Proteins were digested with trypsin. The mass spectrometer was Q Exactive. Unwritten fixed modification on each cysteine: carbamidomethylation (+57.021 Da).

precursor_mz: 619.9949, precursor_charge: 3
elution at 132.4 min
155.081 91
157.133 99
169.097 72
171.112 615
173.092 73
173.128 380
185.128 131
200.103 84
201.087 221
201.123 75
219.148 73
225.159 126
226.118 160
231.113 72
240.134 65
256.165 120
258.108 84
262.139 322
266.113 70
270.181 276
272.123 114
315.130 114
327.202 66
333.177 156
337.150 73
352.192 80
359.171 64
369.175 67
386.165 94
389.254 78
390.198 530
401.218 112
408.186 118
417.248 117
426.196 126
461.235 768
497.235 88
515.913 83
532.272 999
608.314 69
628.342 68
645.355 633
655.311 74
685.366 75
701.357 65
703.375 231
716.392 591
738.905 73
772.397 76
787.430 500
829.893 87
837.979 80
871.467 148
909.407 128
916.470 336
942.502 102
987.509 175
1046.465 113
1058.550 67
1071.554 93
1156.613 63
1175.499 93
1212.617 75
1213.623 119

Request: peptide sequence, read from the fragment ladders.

Precursor m/z = 619.9949, charge = 3+, neutral mass = 1856.963 Da.

y series | from C-terminus | start H2O + H+ (19.018):
y2 262.139: +243.121 = maybe D + K, or R + S; order not shown
y3 333.177: +71.038 = A
y4 390.198: +57.021 = G
y5 461.235: +71.037 = A
y6 532.272: +71.037 = A
y7 645.355: +113.083 = L/I
y8 716.392: +71.037 = A
y9 787.430: +71.038 = A
y10 916.470: +129.040 = E
y11 987.509: +71.039 = A
y12 1058.550: +71.041 = A
y14 1212.617: +154.067 = maybe G + P; order not shown
From the final y ion to the whole peptide (MH+): 645.35 = a gap that this step does not resolve

Stepping through the b ions from the N-terminus, beginning from a proton (1.007):
b2 171.112: +170.105 = maybe A + V, or G + L/I; order not shown
b3 270.181: +99.069 = V
b4 417.248: +147.067 = F
b? 703.375: +286.127 = a gap that this step does not resolve
b? 871.467: +168.092 = maybe A + P; order not shown
b? 942.502: +71.035 = A
b? 1071.554: +129.052 = E
b? 1213.623: +142.069 = a mass that would fit A + A

Across the two ladders, b 417.248 to the complement of y 1212.617: 229.11 = maybe Q + T; order not shown
Across the two ladders, b 703.375 to the complement of y 1212.617: 57.01 = G
Across the two ladders, b 703.375 to the complement of y 1058.550: 97.05 = P

So far the sequence reads <gap 170.105>VF<gap 229.11>GPAAEAALAAGA<gap 243.121>, with masses in place of the unread parts. L stands for leucine or isoleucine, which have the same mass.

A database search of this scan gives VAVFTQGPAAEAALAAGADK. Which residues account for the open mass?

VA accounts for the 170.105 gap (calc. 170.106).
TQ accounts for the 229.11 gap (calc. 229.106).
DK accounts for the 243.121 gap (calc. 243.122).
Total: 1856.963 Da calculated, 1856.963 Da from the precursor.

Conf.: confident, 99%
Peak labels: y2 (262.139); y3 (333.177); y4 (390.198); y5 (461.235); y6 (532.272); y7 (645.355); y8 (716.392); y9 (787.430); y10 (916.470); y11 (987.509); y12 (1058.550); y14 (1212.617); b2 (171.112); b3 (270.181); b4 (417.248); b7 (703.375); b9 (871.467); b10 (942.502); b11 (1071.554); b13 (1213.623); b6-H2O (628.342); b7-H2O (685.366); a4 (389.254); internal GP (155.081); internal AL-CO (157.133); internal PA (169.097); internal AE-CO (173.092); internal AL (185.128); internal AAG (200.103); internal AE (201.087); internal GPA (226.118); internal PAA (240.134); internal AAL (256.165); internal AAE (272.123); internal AGAD (315.130); internal AALA (327.202); internal PAAE (369.175)